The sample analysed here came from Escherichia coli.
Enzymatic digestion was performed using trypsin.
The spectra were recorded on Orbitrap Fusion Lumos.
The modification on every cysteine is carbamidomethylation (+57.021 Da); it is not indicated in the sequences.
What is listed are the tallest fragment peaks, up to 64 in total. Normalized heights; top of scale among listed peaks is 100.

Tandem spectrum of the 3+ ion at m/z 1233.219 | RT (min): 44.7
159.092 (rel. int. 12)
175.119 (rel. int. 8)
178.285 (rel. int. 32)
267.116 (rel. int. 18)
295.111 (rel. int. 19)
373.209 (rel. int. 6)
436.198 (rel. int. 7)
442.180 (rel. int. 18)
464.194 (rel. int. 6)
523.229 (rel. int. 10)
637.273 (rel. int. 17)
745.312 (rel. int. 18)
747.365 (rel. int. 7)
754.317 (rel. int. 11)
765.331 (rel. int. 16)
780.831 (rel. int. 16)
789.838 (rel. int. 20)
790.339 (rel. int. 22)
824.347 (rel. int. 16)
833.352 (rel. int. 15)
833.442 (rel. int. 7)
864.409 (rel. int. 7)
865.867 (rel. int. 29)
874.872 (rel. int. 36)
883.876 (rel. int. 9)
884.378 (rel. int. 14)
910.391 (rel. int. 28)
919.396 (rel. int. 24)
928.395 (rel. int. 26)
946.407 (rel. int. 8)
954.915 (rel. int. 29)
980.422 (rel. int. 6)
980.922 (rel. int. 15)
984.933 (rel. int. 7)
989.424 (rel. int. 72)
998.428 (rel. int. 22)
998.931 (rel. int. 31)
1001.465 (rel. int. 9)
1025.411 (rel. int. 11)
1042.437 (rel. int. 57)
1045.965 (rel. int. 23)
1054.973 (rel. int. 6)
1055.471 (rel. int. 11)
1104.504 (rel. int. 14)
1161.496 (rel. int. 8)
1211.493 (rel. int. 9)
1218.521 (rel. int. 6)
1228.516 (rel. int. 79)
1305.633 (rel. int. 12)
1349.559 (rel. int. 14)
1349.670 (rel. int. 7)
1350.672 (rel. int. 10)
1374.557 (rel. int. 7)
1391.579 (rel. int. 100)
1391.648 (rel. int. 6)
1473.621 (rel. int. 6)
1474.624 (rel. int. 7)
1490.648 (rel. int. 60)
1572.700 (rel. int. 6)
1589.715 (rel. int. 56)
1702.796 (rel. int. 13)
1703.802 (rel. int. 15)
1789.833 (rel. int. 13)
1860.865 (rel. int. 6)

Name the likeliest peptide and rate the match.
MYFLTAHHCGMGTASTAASIVVYWNYQNSTCR 99%

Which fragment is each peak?
  175.119 y1 +R
  436.198 y3 +TC
  523.229 y4 +S
  637.273 y5 +N
  765.331 y6 +Q
  928.395 y7 +Y
  1042.437 y8 +N
  1228.516 y9 +W
  1391.579 y10 +Y
  1490.648 y11 +V
  1589.715 y12 +V
  1702.796 y13 +I
  1789.833 y14 +S
  1860.865 y15 +A
  295.111 b2 +MY
  442.180 b3 +F
  864.409 b7
  1001.465 b8 +H
  1161.496 b9 +C
  1218.521 b10 +G
  1349.559 b11 +M
  754.317 b13++ +GT
  789.838 b14++ +A
  833.352 b15++ +S
  883.876 b16++ +T
  919.396 b17++ +A
  954.915 b18++ +A
  998.428 b19++ +S
  1054.973 b20++ +I
  1104.504 b21++ +V
  910.391 y7-H2O
  1025.411 y8-NH3
  1211.493 y9-NH3
  1374.557 y10-NH3
  1473.621 y11-NH3
  1572.700 y12-NH3
  745.312 b13-H2O++
  780.831 b14-H2O++
  824.347 b15-H2O++
  874.872 b16-H2O++
  989.424 b19-H2O++
  1045.965 b20-H2O++
  267.116 a2
  464.194 int. YWN
  159.092 Imm-W
  790.339 b14++ 13C
  884.378 b16++ 13C
  998.931 b19++ 13C
  1055.471 b20++ 13C
  1474.624 y11-NH3 13C
  1703.802 y13 13C

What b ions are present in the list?
b2, b3, b7, b8, b9, b10, b11, b13, b14, b15, b16, b17, b18, b19, b20 and b21.

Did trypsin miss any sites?
The peptide contains none.

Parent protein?
Protease 1 (P15636, Achromobacter lyticus), residues 255 to 286.

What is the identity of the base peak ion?
m/z 1391.579 is identified as y10, representing the last 10 residues (YWNYQNSTCR), charge 1+.